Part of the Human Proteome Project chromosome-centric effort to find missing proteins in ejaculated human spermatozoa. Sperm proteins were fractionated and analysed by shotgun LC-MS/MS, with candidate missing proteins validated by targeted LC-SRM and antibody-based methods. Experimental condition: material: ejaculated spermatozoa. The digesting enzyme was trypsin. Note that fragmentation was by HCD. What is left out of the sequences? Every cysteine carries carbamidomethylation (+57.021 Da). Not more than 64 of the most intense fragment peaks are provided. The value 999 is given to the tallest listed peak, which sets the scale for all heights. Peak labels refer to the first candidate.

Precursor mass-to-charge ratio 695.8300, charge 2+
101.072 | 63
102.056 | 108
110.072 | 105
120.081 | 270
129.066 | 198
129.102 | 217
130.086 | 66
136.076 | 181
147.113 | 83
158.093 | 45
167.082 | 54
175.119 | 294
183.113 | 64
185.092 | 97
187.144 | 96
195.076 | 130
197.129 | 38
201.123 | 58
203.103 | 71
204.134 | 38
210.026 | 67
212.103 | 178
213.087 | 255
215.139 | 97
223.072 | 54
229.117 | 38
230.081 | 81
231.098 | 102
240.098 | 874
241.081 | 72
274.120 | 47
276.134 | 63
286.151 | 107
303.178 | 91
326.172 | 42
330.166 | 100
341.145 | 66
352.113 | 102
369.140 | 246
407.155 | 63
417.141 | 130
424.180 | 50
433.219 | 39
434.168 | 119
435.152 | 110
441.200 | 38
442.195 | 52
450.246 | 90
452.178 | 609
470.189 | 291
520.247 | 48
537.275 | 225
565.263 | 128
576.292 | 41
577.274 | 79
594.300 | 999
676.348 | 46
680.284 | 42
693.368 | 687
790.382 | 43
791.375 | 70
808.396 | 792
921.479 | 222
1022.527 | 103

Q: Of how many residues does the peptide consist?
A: It has 12 residues.

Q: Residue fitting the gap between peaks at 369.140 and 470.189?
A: Measured gap 101.049 versus residue mass 101.048: a match to threonine (T).

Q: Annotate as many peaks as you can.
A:
175.119 y1
303.178 y2
450.246 y3
537.275 y4
594.300 y5
693.368 y6
808.396 y7
921.479 y8
1022.527 y9
576.292 y10 2+
240.098 b2
369.140 b3
470.189 b4
158.093 y1-NH3
286.151 y2-NH3
433.219 y3-NH3
520.247 y4-NH3
577.274 y5-NH3
676.348 y6-NH3
790.382 y7-H2O
791.375 y7-NH3
223.072 b2-NH3
352.113 b3-NH3
452.178 b4-H2O
565.263 b5-H2O
680.284 b6-H2O
212.103 a2
341.145 a3
442.195 a4
187.144 TL-CO internal
197.129 TL-H2O internal
201.123 LD-CO internal
203.103 ET-CO internal
213.087 ET-H2O internal
215.139 TL internal
229.117 LD internal
231.098 ET internal
276.134 FQ internal
330.166 TLD internal
101.072 immonium Q
102.056 immonium E
120.081 immonium F

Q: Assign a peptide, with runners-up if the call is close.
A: [Gln->pyro-Glu]-QQETLDVGSFQR
Estimated confidence: 90%

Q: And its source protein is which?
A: Ciliary microtubule inner protein 2A (CIMIP2A, Q6J272), residues 190 to 201.

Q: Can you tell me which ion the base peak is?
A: The peak at m/z 594.300 is the ion y5, which here means the last 5 residues (GSFQR), charge 1+.

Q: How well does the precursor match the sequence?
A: Compared with the calculated m/z (695.8335), the error amounts to -5.0 ppm.

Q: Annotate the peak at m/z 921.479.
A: m/z 921.479 is assigned as y8, that is, the last 8 residues (LDVGSFQR), charge 1+.